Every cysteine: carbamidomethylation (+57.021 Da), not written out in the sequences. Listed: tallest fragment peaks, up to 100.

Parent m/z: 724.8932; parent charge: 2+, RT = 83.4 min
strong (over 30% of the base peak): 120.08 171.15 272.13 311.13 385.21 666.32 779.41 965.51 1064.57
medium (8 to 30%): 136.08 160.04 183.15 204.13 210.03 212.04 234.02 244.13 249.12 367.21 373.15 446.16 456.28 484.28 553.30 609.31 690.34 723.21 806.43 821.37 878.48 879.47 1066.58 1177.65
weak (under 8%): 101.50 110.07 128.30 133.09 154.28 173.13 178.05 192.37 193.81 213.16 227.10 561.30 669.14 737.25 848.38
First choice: N[Deamidated]GVLVSVLGTTTMR - 98%
Molecular formula: C61H109N17O21S
Backbone bonds with an ion: 7 of 13
Source protein: Mucin-5B (MUC5B, Q9HC84)
Protein positions: 5174-5187
Taxon: Homo sapiens
Neutral mass: 1447.772 Da
Stretches of unproven order: N1-V3, T10-R14
Annotation: 965.51 is y_9, 272.13 is b_3, 666.32 is y_6, 779.41 is y_7, 1064.57 is y_10, 385.21 is b_4, 553.30 is b_6-H2O, 878.48 is y_8, 456.28 is a_5, 484.28 is b_5, 244.13 is a_3, 1177.65 is y_11, 609.31 is y_5, 213.16 is internal-VL

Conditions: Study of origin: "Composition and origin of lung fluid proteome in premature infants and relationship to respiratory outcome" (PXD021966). The sample was obtained from Homo sapiens. Conditions of this sample: material: tracheal aspirate; clinical group: intubated premature infant with lung injury. Digestion enzyme: trypsin. Instrument and fragmentation method: Q Exactive, HCD.